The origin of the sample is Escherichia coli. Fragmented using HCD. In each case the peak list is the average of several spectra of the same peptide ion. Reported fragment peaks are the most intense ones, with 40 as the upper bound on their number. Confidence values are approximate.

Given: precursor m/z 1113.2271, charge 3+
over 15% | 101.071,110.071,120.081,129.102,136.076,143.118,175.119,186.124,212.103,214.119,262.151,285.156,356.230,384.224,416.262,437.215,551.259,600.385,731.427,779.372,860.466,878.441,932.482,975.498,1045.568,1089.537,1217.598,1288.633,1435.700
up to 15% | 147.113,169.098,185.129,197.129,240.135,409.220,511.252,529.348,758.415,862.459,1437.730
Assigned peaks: 175.119 y1 +R, 416.262 y4 +GAL, 529.348 y5 +L, 600.385 y6 +A, 731.427 y7 +M, 860.466 y8 +E, 975.498 y9 +D, 1089.537 y10 +N, 1217.598 y11 +Q, 1288.633 y12 +A, 1435.700 y13 +F, 285.156 b3 +GLN, 384.224 b4 +V, 143.118 a2, 356.230 a4, 185.129 internal-AL, 186.124 internal-NV-CO, 214.119 internal-NV, 511.252 internal-PDVQA, 101.071 Imm-Q, 110.071 Imm-H, 120.081 Imm-F
Candidate sequences:
1) GLNVMQN[Deamidated]LLTAHPDVQAVFAQNDEMALGALR 0.90
Modifications: deamidation on N7
Chemical formula: C144H233N41O46S2
Explained intensity: 68%